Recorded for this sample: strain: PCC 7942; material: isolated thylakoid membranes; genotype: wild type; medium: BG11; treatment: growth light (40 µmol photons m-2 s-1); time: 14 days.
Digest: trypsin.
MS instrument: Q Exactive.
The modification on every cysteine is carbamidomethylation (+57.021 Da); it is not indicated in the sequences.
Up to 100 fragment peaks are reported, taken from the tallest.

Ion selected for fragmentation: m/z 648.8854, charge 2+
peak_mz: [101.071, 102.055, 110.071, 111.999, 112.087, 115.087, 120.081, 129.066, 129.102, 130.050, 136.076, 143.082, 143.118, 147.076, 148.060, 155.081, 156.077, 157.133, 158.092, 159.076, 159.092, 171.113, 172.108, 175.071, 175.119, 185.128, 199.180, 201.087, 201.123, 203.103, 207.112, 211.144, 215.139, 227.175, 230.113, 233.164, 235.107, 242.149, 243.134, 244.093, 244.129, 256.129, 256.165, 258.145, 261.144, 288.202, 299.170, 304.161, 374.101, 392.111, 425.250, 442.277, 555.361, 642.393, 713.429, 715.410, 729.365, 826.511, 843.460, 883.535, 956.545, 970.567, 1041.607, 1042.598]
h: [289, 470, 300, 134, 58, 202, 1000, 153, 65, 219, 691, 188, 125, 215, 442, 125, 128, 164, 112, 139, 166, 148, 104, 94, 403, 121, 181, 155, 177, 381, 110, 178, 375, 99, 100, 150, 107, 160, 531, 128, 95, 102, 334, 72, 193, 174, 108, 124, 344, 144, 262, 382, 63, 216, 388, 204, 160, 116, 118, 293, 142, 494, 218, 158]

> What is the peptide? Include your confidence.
{"AALASGLASIPGLR": "almost certain"}

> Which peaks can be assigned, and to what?
y1 (175.119), y2 (288.202), y4 (442.277), y5 (555.361), y6 (642.393), y7 (713.429), y8 (826.511), y9 (883.535), y10 (970.567), y11 (1041.607), b2 (143.082), b3 (256.165), y1-NH3 (158.092), y4-NH3 (425.250), a2 (115.087), int(GLA) (242.149), int(SGL) (258.145), Imm-R-NH3 (112.087)

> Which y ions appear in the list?
y1, y2, y4, y5, y6, y7, y8, y9, y10 and y11.

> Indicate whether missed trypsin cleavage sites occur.
No missed sites.

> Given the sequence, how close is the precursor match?
From the calculated m/z, 648.8853, an error of +0.1 ppm follows.

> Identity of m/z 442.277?
That's y4 at m/z 442.277, in other words the last 4 residues (PGLR), charge 1+.